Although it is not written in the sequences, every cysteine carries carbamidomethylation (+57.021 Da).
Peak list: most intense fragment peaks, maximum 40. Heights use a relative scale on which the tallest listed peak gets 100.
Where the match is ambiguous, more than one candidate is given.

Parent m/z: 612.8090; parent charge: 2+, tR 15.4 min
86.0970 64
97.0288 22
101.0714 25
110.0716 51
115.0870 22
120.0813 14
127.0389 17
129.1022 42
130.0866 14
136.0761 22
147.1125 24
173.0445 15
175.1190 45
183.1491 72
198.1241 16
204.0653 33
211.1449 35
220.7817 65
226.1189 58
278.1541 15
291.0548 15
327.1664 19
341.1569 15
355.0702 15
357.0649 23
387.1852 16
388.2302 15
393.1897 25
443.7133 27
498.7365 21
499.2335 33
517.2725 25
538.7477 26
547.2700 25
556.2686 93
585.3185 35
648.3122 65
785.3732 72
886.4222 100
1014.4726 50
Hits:
1. LPQTHMENVR, 0.99
Theoretical neutral mass: 1223.6081 Da; Precursor mass error: -3.8 ppm; Bond coverage: 8 of 9; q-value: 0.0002; Protein: HECT-type E3 ubiquitin transferase (PF3D7_0826100, Q8IB94); Order taken from the database: N8-V9
Explained peaks: immonium L/I 86.0970, immonium Q 101.0714, immonium H 110.0716, y1 175.1190, a2 183.1491, internal PQ-CO 198.1241, b2 211.1449, internal PQ 226.1189, internal PQT 327.1664, y3 388.2302, y6 2+ 393.1897, y7 2+ 443.7133, y8-H2O 2+ 498.7365, y8-NH3 2+ 499.2335, y4 517.2725, y9 2+ 556.2686, y5 648.3122, y6 785.3732, y7 886.4222, y8 1014.4726

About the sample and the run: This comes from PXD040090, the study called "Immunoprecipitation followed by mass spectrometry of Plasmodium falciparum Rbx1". Source organism: Plasmodium falciparum 3D7. Sample conditions: treatment: Myc-Trap immunoprecipitation; extract: anti-Myc immunoprecipitate eluate. Protein cleavage by trypsin. Precursors were fragmented using HCD; instrument: Q Exactive HF.